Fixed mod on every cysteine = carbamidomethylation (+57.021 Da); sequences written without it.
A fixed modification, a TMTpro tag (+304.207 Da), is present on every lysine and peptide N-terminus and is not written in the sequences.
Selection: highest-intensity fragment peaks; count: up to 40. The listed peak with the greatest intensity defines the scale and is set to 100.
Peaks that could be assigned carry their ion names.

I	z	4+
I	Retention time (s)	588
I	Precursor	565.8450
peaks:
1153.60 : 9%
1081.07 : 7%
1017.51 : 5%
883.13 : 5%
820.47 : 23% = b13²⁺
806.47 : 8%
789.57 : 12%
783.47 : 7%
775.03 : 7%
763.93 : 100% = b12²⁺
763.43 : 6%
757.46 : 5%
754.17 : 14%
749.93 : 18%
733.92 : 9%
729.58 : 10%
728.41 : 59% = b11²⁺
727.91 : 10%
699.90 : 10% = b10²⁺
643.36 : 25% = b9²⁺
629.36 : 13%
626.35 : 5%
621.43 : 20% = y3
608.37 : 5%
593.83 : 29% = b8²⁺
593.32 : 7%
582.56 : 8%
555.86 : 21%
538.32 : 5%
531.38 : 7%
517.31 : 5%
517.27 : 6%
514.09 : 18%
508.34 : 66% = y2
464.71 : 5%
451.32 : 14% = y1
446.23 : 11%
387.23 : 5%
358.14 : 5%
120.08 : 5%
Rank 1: SQEGRPVQVIGALIGK
Probability correct: 99%
Chemical formula: C88[13C]14H176N24[15N]4O28
Theoretical neutral mass: 2259.3560 Da
Mass error: -2.3 ppm
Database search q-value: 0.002
Organism: Homo sapiens
Observed mass: 2259.351 Da
Stretches of unproven order: S1-Q8

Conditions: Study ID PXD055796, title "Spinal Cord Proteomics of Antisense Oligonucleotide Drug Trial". Sample species: Homo sapiens. The sample: run type: fraction series; material: spinal cord tissue; extract: high-pH reversed-phase peptide fraction; fraction: 25. Peptides were generated by digestion with trypsin. Fragmentation was carried out by HCD, with Orbitrap Astral as the instrument.